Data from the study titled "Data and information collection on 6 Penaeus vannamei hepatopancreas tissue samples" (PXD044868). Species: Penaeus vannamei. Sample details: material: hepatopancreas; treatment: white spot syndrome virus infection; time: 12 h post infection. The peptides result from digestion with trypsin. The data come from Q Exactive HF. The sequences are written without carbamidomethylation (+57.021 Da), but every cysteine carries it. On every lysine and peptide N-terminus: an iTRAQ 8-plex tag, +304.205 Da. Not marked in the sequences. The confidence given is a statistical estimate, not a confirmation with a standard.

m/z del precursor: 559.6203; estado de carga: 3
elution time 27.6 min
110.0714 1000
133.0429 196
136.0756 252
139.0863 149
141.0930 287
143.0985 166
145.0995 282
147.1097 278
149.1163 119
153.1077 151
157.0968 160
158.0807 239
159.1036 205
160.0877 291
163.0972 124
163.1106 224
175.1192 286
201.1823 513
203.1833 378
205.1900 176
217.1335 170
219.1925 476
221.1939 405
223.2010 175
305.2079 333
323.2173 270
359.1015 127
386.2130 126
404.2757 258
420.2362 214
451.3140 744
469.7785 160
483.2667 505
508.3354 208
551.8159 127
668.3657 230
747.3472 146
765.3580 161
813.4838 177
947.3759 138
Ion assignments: 133.0429: Imm-C(cam), 451.3140: y1, 668.3657: y3, 747.3472: b5-H2O, 765.3580: b5
Proposed peptide: SDNGSPFGCK
Conf.: strong, 90%
PTMs: only the fixed ones
Molecular formula: C57[13C]14H113N19[15N]2O23S
Error: -3.5 ppm
Matched intensity: 14%
Backbone bonds with an ion: 3 of 9
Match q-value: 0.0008
Measured neutral mass: 1675.839 Da